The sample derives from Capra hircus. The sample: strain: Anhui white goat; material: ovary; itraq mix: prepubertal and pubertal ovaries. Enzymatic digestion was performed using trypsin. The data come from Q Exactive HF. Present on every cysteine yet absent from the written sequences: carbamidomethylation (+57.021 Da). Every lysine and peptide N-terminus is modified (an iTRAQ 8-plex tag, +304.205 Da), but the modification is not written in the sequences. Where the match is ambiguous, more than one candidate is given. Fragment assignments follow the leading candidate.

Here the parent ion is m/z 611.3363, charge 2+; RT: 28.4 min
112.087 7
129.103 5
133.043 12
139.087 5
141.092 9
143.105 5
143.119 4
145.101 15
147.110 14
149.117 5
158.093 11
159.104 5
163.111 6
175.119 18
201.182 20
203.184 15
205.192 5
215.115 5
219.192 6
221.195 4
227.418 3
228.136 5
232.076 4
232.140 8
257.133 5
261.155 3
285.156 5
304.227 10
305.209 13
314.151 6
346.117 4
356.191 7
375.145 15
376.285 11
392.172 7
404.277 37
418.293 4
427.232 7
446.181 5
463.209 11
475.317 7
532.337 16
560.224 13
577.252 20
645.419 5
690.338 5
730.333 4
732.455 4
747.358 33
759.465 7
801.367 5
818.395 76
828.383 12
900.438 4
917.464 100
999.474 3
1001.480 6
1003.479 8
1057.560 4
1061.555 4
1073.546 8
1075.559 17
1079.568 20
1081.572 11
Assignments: 175.12 = y1 +R, 232.14 = y2 +G, 392.17 = y3 +C, 463.21 = y4 +A, 577.25 = y5 +N, 690.34 = y6 +I, 747.36 = y7 +G, 818.40 = y8 +A, 404.28 = b1 +V, 475.32 = b2 +A, 532.34 = b3 +G, 645.42 = b4 +I, 759.47 = b5 +N, 158.09 = y1-NH3, 215.12 = y2-NH3, 375.15 = y3-NH3, 446.18 = y4-NH3, 560.22 = y5-NH3, 730.33 = y7-NH3, 801.37 = y8-NH3, 376.29 = a1, 228.14 = IN internal, 232.08 = AC internal, 285.16 = GIN internal, 346.12 = NAC internal, 356.19 = AGIN internal, 112.09 = imm R-NH3, 133.04 = imm C(cam)
Match: VAGINACGR (confidence 99%)
Modified residues: only the fixed ones; Error: -1.8 ppm; Share of listed intensity explained: 49%; Backbone bonds with an ion: 8 of 8; From protein: Host cell factor C1 (HCFC1, A0A452DLE3); Protein positions: 1840-1848; Protein's organism: Capra hircus; Precursor neutral mass: 1220.658 Da